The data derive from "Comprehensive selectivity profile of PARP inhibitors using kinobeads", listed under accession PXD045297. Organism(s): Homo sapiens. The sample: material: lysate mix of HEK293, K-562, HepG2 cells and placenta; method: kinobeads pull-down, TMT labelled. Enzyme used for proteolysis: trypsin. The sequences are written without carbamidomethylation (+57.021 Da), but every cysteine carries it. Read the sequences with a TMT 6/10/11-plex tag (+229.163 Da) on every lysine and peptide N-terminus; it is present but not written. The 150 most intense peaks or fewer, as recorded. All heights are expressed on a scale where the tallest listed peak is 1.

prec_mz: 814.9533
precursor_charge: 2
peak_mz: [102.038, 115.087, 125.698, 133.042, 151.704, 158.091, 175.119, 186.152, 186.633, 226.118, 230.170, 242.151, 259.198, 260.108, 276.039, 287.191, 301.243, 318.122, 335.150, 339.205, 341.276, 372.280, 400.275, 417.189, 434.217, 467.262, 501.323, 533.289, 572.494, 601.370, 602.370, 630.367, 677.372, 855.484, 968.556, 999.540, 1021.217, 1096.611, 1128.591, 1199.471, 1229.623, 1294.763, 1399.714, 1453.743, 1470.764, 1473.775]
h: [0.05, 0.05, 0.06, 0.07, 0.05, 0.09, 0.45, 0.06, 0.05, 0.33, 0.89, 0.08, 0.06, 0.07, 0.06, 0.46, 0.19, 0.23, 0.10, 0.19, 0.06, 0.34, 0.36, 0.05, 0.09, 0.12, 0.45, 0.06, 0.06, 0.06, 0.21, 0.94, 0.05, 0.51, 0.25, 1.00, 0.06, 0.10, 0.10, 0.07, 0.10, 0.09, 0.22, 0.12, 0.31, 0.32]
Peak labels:
| m/z | ion |
|---|---|
| 175.119 | y1 +R |
| 335.150 | y2 +C |
| 434.217 | y3 +V |
| 533.289 | y4 +V |
| 999.540 | y8 |
| 1128.591 | y9 +E |
| 1229.623 | y10 +T |
| 287.191 | b1 +G |
| 400.275 | b2 +L |
| 501.323 | b3 +T |
| 630.367 | b4 +E |
| 855.484 | b6 +PQ |
| 968.556 | b7 +I |
| 1096.611 | b8 +Q |
| 1294.763 | b10 +VV |
| 158.091 | y1-NH3 |
| 318.122 | y2-NH3 |
| 417.189 | y3-NH3 |
| 259.198 | a1 |
| 372.280 | a2 |
| 602.370 | a4 |
| 226.118 | internal PQ |
| 242.151 | internal QI |
| 260.108 | internal VC |
| 339.205 | internal PQI |
| 467.262 | internal PQIQ |
| 133.042 | imm. C(cam) |
| 230.170 | intact tag |
First choice: GLTEPQIQVVCR
Probability correct: 99%
PTMs: only the fixed ones; Formula: C67[13C]4H122N19[15N]O21S; Intensity explained: 80%; Backbone bonds with an ion: 10 of 11; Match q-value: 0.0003; Source protein: Serine/threonine-protein kinase 10 (STK10, O94804); Protein positions: 128-139; Species: Homo sapiens; Observed mass: 1627.892 Da; Residues whose order the peaks leave open: P5-Q6